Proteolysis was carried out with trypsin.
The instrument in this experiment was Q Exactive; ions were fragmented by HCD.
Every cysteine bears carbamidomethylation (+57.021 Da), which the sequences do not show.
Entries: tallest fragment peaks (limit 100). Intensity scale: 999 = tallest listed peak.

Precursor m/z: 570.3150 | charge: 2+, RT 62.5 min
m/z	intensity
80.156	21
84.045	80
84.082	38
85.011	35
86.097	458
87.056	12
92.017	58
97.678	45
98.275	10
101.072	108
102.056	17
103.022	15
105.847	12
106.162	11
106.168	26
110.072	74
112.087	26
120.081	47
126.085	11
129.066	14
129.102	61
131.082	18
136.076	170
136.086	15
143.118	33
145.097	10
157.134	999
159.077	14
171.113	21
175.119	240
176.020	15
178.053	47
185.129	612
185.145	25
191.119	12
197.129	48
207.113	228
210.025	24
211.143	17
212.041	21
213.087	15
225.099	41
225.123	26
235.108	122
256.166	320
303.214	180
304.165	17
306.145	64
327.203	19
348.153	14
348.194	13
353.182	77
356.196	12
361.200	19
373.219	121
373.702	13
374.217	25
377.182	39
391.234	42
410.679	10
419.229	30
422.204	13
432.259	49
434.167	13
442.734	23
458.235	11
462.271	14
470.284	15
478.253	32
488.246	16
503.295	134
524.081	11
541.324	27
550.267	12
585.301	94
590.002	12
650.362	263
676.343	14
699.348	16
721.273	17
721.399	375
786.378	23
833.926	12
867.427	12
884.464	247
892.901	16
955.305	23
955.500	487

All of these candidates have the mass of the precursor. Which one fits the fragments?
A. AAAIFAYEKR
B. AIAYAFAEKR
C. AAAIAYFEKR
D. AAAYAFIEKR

B (AIAYAFAEKR).

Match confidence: 0.99
Marked peaks: 84.045 imm. E-H2O | 84.082 imm. K-NH3 | 86.097 imm. L/I | 102.056 imm. E | 112.087 imm. R-NH3 | 120.081 imm. F | 136.076 imm. Y | 157.134 a2+ | 175.119 y1+ | 185.129 b2+ | 207.113 internal AY-CO | 235.108 internal AY | 256.166 b3+ | 303.214 y2+ | 306.145 internal AYA | 348.153 internal FAE | 348.194 internal IAY | 361.200 y6++ | 391.234 a4+ | 419.229 b4+ | 432.259 y3+ | 442.734 y7++ | 478.253 y8++ | 503.295 y4+ | 650.362 y5+ | 721.399 y6+ | 884.464 y7+ | 955.500 y8+